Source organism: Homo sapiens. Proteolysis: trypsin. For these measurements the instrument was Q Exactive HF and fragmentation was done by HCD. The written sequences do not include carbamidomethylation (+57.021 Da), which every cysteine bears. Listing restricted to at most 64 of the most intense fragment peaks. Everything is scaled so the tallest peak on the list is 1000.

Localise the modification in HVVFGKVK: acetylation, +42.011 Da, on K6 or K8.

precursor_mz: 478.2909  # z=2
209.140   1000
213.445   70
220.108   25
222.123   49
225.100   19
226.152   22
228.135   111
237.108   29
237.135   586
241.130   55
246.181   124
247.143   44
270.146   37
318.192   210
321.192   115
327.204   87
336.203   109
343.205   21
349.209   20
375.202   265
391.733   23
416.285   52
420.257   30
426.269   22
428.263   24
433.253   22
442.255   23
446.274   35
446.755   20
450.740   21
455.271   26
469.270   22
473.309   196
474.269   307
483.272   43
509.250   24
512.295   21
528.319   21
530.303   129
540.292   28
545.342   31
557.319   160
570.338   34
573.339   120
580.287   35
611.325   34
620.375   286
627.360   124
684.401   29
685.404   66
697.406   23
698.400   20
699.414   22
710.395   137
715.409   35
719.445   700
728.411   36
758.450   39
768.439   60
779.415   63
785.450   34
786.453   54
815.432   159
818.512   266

On the basis of y2+ at 246.181 and b6+ at 710.395, the site that fits is K6, not K8. K6 bears the modification, and the peptide is HVVFGK[Acetyl]VK.

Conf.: almost certain
Peak assignments:
m/z 209.140: a2+
m/z 228.135: int(GK[Acetyl])
m/z 237.135: b2+
m/z 246.181: y2+
m/z 247.143: int(VF)
m/z 318.192: b3-H2O+
m/z 327.204: int(GK[Acetyl]V)
m/z 336.203: b3+
m/z 375.202: int(FGK[Acetyl])
m/z 416.285: y3+
m/z 473.309: y4+
m/z 474.269: int(VFGK[Acetyl])
m/z 483.272: b4+
m/z 512.295: a5+
m/z 540.292: b5+
m/z 620.375: y5+
m/z 710.395: b6+
m/z 719.445: y6+
m/z 818.512: y7+